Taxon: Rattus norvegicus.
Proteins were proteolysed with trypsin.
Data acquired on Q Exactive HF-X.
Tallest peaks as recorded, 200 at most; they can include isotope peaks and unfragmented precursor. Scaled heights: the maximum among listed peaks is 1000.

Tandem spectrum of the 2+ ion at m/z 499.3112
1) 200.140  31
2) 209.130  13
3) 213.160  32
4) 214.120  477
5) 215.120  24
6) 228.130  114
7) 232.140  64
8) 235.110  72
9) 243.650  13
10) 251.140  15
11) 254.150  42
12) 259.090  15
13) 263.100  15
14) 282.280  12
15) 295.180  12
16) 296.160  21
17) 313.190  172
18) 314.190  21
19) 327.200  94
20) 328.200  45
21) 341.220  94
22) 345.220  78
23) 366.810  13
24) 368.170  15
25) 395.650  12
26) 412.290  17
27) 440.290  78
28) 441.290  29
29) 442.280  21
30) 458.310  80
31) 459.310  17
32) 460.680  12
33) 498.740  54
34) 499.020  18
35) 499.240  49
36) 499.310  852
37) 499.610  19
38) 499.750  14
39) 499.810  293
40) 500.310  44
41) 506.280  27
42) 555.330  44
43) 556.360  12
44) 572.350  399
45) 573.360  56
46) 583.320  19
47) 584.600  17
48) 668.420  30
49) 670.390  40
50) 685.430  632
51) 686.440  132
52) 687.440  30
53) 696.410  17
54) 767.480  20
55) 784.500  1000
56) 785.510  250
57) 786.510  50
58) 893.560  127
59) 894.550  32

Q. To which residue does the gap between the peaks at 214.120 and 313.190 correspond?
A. Between the peaks lies a gap of 99.070, matching valine (V), for which the residue mass is 99.068.

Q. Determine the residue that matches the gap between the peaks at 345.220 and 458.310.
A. Peak-to-peak difference 113.090; matches leucine or isoleucine (L/I), residue mass 113.084.

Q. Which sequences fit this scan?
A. {"NVVINLIGR": "very strong, 99%"}

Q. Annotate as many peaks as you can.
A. 213.160 is int(VI), 214.120 is b2, 232.140 is y2, 295.180 is b3-H2O, 296.160 is b3-NH3, 313.190 is b3, 314.190 is b3 isotope, 327.200 is int(VIN), 328.200 is int(VIN) isotope, 341.220 is int(INL), 345.220 is y3, 458.310 is y4, 459.310 is y4 isotope, 499.310 is p²⁺, 499.810 is p²⁺ isotope, 500.310 is p²⁺ 2nd isotope, 555.330 is y5-NH3, 572.350 is y5, 668.420 is y6-NH3, 685.430 is y6, 767.480 is y7-NH3, 784.500 is y7, 785.510 is y7 isotope, 786.510 is y7 2nd isotope

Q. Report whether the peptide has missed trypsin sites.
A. There are none.

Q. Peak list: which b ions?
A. b2 and b3.

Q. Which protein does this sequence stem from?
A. NADH dehydrogenase [ubiquinone] 1 alpha subcomplex subunit 9, mitochondrial (Ndufa9, Q5BK63), residues 124 to 132.